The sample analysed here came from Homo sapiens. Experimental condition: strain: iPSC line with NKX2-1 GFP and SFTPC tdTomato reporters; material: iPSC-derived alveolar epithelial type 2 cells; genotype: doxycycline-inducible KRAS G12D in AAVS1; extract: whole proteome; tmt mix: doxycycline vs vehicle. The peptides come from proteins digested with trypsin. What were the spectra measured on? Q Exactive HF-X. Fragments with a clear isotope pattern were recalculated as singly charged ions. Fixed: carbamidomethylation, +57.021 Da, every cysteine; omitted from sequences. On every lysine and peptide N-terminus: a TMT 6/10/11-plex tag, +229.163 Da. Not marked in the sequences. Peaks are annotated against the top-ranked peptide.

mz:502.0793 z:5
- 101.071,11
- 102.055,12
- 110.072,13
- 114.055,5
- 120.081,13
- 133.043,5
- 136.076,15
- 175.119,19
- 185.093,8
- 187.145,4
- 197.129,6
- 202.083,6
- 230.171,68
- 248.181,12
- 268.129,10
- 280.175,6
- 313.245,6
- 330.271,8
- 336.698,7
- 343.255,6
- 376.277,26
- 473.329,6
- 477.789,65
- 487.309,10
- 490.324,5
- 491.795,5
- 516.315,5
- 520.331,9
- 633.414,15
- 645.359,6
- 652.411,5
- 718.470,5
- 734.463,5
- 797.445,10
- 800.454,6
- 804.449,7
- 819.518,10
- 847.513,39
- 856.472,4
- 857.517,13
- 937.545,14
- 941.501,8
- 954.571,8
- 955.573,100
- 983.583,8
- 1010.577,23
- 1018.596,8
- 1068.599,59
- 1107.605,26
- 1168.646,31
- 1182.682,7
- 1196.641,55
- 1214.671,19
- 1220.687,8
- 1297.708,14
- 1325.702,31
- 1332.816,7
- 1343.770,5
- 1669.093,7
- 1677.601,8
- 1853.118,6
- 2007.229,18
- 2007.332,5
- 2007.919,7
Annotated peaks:
101.071 imm(Q)
102.055 imm(E)
110.072 imm(H)
136.076 imm(Y)
230.171 cleaved tag
376.277 y1
477.789 y6^2
652.411 y3-17
718.470 b2
819.518 a3
847.513 b3
857.517 y5
937.545 y6-17
954.571 y6
1010.577 b4
1168.646 a6
1182.682 y8
1196.641 b6
Top hit: MKEYGEQIDPSTHRK (0.99)
Chemical formula: C101[13C]12H183N26[15N]3O32S | Calculated monoisotopic mass: 2505.3618 Da | Explained intensity: 43% | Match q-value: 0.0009 | Source protein: Protein canopy homolog 2 (CNPY2, Q9Y2B0) | Species: Homo sapiens | Neutral mass: 2505.360 Da | Stretches of unproven order: M1-K2, G5-E6, I8-D9, S11-R14